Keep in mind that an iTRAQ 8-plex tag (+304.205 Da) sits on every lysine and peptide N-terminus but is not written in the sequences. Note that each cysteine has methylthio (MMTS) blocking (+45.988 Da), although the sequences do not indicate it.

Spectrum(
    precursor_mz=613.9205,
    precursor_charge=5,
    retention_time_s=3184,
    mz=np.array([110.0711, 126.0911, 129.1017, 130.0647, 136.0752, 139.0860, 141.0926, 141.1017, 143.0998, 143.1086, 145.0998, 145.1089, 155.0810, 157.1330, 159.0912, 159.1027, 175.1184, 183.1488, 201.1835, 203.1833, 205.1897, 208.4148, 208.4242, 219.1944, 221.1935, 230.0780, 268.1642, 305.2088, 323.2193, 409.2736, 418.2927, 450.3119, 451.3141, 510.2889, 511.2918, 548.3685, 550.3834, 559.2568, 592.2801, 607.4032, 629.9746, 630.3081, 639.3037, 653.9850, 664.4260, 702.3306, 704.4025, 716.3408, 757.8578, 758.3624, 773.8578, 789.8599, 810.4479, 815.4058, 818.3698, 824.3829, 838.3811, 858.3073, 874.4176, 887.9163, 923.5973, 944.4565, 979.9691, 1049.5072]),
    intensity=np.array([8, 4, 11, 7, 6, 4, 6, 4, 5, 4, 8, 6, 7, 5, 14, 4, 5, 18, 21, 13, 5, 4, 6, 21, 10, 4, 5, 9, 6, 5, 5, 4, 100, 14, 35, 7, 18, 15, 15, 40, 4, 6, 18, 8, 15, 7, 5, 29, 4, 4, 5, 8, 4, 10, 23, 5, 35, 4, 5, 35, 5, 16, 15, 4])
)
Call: CWHGRGDSSPLEVIAINDTGGVK - probable
Calculated mass: 3064.5684 Da; Matched intensity: 47%; Bond coverage: 9 of 22; Observed mass: 3064.566 Da; Residues whose order the peaks leave open: C1-L11, I16-T19
Assigned peaks:
immonium H	110.0711
immonium W	159.0912
ND internal	230.0780
tag ion	305.2088
y1	451.3141
y2	550.3834
b12+++	559.2568
b13+++	592.2801
y3	607.4032
b14+++	629.9746
b14+++ M+1	630.3081
y4	664.4260
b11++	773.8578
b12++	838.3811
b13++	887.9163
b14++	944.4565
b15++	979.9691

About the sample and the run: This sample is of Triticum aestivum origin. Recorded for this sample: strain: near-isogenic line pair qDSI.4B.1-8; material: flag leaf; time: 7 days after anthesis; fraction: 8. Digestion protease: trypsin. The experiment used Q Exactive HF as its mass spectrometer.